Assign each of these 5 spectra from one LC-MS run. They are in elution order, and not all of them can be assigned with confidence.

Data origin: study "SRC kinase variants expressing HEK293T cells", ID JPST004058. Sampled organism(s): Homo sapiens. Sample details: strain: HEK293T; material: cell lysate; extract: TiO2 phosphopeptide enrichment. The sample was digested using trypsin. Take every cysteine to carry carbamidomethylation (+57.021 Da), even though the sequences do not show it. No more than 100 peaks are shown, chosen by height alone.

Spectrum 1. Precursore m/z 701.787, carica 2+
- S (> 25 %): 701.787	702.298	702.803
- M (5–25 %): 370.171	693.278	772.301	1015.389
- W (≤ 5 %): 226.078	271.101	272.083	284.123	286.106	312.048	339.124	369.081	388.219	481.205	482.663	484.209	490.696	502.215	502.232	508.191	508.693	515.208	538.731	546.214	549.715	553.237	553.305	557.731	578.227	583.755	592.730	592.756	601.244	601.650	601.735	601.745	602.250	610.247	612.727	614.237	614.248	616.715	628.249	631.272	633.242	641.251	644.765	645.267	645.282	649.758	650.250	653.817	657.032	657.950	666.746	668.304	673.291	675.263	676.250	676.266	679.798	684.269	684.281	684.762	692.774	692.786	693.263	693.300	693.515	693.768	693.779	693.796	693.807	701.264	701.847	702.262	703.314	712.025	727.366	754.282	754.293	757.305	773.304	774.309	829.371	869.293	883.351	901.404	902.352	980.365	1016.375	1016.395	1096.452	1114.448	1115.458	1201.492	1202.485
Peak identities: 271.101 (b3-H2O) | 272.083 (b3-NH3) | 370.171 (b4-H2O) | 484.209 (b5-H2O) | 502.232 (b5) | 508.191 (y8 2+) | 557.731 (y9 2+) | 592.730 (y10-NH3 2+) | 601.244 (y10 2+) | 601.745 (y10 2+ 13C) | 602.250 (y10 2+ 13C2) | 610.247 (y4-H2O) | 614.237 (b6-NH3) | 628.249 (y4) | 631.272 (b6) | 644.765 (y11 2+) | 645.267 (y11 2+ 13C) | 692.786 (precursor-H2O 2+) | 693.278 (precursor-NH3 2+) | 701.787 (precursor 2+) | 754.293 (y6-H2O) | 757.305 (b8-H2O) | 772.301 (y6) | 773.304 (y6 13C) | 883.351 (y7-H2O) | 1015.389 (y8) | 1016.395 (y8 13C) | 1096.452 (y9-H2O) | 1114.448 (y9) | 1115.458 (y9 13C) | 1201.492 (y10) | 1202.485 (y10 13C)
What it could be:
  NSSVNEGSTY[Phospho]HK [secure, 99%]
Mods: phosphorylation on Y10; Share of listed intensity explained: 46%; Source protein: Protein phosphatase 1 regulatory subunit 12A (PPP1R12A, O14974); Protein's organism: Homo sapiens; Observed mass: 1401.559 Da

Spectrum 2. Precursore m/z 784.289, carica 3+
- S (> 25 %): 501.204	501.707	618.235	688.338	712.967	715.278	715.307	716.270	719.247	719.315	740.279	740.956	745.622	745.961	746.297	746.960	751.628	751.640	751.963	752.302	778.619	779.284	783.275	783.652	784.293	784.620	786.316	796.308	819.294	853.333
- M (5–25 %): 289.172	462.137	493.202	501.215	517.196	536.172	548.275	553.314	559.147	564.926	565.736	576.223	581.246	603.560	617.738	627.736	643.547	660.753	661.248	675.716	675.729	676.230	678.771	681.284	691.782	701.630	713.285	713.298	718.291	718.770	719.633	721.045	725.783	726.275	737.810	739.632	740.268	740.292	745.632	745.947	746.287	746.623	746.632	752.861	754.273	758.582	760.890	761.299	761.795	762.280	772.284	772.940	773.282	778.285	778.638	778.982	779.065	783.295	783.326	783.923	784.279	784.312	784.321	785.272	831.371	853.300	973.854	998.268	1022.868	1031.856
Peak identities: 501.204 (y10 2+) | 548.275 (y6) | 675.729 (b12 2+) | 676.230 (b12 2+ 13C) | 681.284 (b6) | 688.338 (y8-H3PO4) | 715.278 (y7) | 719.247 (b13 2+) | 751.628 (precursor-H3PO4 3+) | 751.963 (precursor-H3PO4 3+ 13C) | 752.302 (precursor-H3PO4 3+ 13C2) | 778.285 (y15 2+) | 778.619 (precursor-NH3 3+) | 784.293 (precursor 3+) | 786.316 (y8) | 796.308 (b7) | 853.300 (b16-H3PO4 2+) | 853.333 (b8) | 1031.856 (b19 2+)
What it could be:
  HLDGEEDGSS[Phospho]DQSQAS[Phospho]GTTGGR [outside chance, 35%]
  HLDGEEDGS[Phospho]SDQSQAS[Phospho]GTTGGR [outside chance, 35%]
  HLDGEEDGSS[Phospho]DQSQASGT[Phospho]TGGR [outside chance, 10%]
  HLDGEEDGS[Phospho]SDQSQASGT[Phospho]TGGR [outside chance, 10%]
Source protein: Melanoma-associated antigen D2 (MAGED2, Q9UNF1); Protein's organism: Homo sapiens; Observed mass: 2349.845 Da

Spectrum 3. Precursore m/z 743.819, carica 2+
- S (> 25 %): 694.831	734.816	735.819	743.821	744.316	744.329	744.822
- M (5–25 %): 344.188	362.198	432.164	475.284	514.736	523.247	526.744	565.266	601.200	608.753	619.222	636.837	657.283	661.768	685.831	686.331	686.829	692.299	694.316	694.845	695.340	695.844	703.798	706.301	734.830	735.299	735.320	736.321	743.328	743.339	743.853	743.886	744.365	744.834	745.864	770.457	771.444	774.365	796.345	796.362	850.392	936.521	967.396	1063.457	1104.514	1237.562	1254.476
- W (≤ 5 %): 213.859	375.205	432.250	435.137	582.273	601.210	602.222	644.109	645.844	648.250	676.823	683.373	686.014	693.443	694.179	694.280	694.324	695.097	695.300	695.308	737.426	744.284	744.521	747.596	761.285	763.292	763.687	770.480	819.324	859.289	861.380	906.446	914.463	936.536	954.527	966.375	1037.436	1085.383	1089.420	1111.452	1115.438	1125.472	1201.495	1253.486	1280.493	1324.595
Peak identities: 344.188 (y3-H2O) | 362.198 (y3) | 435.137 (b3-H2O) | 475.284 (y4) | 619.222 (b5-H3PO4) | 661.768 (b11-H2O 2+) | 694.831 (precursor-H3PO4 2+) | 734.816 (precursor-H2O 2+) | 735.299 (precursor-NH3 2+) | 735.320 (precursor-H2O 2+ 13C) | 743.821 (precursor 2+) | 936.521 (y9-H3PO4) | 1201.495 (y10) | 1253.486 (b10)
What it could be:
  ERS[Phospho]PS[Phospho]PPTIQSK [uncertain, 60%]
  ERS[Phospho]PSPPT[Phospho]IQSK [outside chance, 30%]
Source protein: Genetic suppressor element 1 (GSE1, Q14687); Protein's organism: Homo sapiens; Observed mass: 1485.623 Da

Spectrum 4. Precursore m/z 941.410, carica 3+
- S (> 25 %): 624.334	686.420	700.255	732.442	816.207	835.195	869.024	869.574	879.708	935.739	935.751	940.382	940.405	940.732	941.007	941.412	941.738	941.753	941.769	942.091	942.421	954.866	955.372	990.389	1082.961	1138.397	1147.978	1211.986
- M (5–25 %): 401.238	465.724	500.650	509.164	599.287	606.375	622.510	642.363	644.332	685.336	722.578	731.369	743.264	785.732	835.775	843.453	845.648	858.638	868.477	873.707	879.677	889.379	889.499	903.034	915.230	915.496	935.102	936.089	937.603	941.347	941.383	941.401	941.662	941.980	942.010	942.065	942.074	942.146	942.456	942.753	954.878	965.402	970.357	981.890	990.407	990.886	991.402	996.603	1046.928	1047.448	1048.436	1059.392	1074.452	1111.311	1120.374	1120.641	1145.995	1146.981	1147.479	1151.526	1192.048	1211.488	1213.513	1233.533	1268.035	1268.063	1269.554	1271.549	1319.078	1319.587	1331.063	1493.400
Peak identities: 401.238 (b4) | 843.453 (b8) | 935.739 (precursor-NH3 3+) | 941.412 (precursor 3+) | 941.738 (precursor 3+ 13C) | 941.753 (precursor 3+ 13C) | 954.878 (y15 2+) | 955.372 (y15 2+ 13C) | 981.890 (y16-NH3 2+) | 990.389 (y16 2+) | 990.886 (y16 2+ 13C) | 1046.928 (y17 2+) | 1146.981 (y19 2+) | 1147.479 (y19 2+ 13C) | 1147.978 (y19 2+ 13C2) | 1211.488 (y20 2+) | 1268.035 (y21 2+)
What it could be:
  SVTLEEAIAEQNESERCEY[Phospho]SVGNK [probable, 90%]
Mods: phosphorylation on Y19; Share of listed intensity explained: 25%; Source protein: BCL-6 corepressor (BCOR, Q6W2J9); Protein's organism: Homo sapiens; Observed mass: 2821.208 Da

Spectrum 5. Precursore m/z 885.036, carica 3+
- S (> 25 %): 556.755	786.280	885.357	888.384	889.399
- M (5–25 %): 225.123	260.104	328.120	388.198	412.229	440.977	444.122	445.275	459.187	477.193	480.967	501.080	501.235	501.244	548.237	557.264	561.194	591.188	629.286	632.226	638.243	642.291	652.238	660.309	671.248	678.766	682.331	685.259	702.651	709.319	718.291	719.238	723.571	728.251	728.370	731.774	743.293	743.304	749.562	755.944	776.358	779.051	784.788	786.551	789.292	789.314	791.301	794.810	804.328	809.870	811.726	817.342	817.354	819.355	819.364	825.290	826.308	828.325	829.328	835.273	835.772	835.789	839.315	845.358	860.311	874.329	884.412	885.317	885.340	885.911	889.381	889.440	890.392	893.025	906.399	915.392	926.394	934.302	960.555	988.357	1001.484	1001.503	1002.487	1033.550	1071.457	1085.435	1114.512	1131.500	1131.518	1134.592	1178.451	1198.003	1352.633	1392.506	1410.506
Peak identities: 445.275 (y4) | 459.187 (b4-H2O) | 477.193 (b4) | 501.235 (y8 2+) | 556.755 (y9-H2O 2+) | 817.354 (y6) | 888.384 (y7) | 889.381 (y7 13C) | 906.399 (y15-NH3 2+) | 1001.484 (y8) | 1198.003 (y20 2+) | 1392.506 (b12-H2O) | 1410.506 (b12)
What it could be:
  EEFASTCPDDEEIELAY[Phospho]EQVAK [probable, 90%]
Mods: phosphorylation on Y17; Share of listed intensity explained: 20%; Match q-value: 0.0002; Source protein: Chloride intracellular channel protein 1 (CLIC1, O00299); Protein's organism: Homo sapiens; Observed mass: 2652.086 Da